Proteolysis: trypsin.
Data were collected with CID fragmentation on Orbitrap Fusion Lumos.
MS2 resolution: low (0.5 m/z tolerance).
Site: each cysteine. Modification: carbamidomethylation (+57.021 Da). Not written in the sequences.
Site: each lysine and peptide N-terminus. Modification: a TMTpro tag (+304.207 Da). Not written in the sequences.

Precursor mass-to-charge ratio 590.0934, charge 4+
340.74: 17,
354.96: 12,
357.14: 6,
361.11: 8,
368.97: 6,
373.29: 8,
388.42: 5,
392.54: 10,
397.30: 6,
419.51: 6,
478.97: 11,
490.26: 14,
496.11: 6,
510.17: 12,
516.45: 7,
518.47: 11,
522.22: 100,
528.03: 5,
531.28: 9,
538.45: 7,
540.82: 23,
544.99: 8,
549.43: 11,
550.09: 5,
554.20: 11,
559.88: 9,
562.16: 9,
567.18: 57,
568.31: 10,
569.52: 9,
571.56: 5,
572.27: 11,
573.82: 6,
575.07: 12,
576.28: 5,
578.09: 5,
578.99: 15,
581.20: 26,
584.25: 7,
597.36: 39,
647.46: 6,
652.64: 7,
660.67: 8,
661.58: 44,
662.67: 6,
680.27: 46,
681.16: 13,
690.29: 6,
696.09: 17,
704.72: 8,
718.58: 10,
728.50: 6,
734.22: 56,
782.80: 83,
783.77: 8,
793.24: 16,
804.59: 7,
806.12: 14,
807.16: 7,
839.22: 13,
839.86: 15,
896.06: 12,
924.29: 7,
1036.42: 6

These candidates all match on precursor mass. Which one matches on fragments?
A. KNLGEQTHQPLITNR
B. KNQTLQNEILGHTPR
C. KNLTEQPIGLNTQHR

Final answer: B, KNQTLQNEILGHTPR. Matched b and y ions by option: 9 for A, 24 for B and 6 for C.

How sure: 0.99
Peak identities:
373.29 y3
510.17 y4
567.18 y5
680.27 y6
793.24 y7
397.30 y7++
1036.42 y9
490.26 b3++
597.36 b5++
661.58 b6++
718.58 b7++
782.80 b8++
839.86 b9++
896.06 b10++
696.09 b13+++
540.82 b4++ or y14+++
568.31 y5 13C
681.16 y6 13C